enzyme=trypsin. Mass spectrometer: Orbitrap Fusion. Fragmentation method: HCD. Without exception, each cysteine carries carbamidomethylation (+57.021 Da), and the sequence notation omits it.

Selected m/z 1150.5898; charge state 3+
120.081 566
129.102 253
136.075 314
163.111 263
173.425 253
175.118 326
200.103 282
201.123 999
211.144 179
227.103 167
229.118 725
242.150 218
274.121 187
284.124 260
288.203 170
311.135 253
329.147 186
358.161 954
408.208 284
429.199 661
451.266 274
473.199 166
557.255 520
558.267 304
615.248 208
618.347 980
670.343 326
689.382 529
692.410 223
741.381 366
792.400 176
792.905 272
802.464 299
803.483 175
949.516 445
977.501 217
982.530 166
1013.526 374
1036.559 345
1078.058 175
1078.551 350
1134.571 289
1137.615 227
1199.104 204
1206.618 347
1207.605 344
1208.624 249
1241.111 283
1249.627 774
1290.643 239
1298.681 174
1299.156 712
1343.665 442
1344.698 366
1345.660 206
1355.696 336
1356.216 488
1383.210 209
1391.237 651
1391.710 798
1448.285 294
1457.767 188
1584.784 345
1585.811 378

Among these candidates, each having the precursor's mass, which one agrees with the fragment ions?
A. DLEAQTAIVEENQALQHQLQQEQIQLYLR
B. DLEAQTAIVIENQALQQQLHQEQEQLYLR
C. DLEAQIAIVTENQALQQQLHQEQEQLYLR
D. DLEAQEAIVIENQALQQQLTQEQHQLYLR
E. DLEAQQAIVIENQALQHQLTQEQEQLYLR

It's C: DLEAQIAIVTENQALQQQLHQEQEQLYLR. Match counts for b and y ions: 8 for A, 15 for B, 18 for C, 8 for D and 12 for E.

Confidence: 99%
Interpreted peaks: 136.075 = imm(Y) | 175.118 = y1 | 201.123 = a2 | 229.118 = b2 | 288.203 = y2 | 311.135 = internal-EAQ-H2O | 329.147 = internal-EAQ | 358.161 = b3 | 429.199 = b4 | 451.266 = y3 | 473.199 = internal-TENQ | 557.255 = b5 | 670.343 = b6 | 692.410 = y5 | 741.381 = b7 | 792.905 = y12^2 | 949.516 = y7 | 977.501 = y15^2 | 1036.559 = b10-H2O | 1078.551 = y8 | 1206.618 = y9 | 1298.681 = y21^2 | 1343.665 = y10 | 1584.784 = y12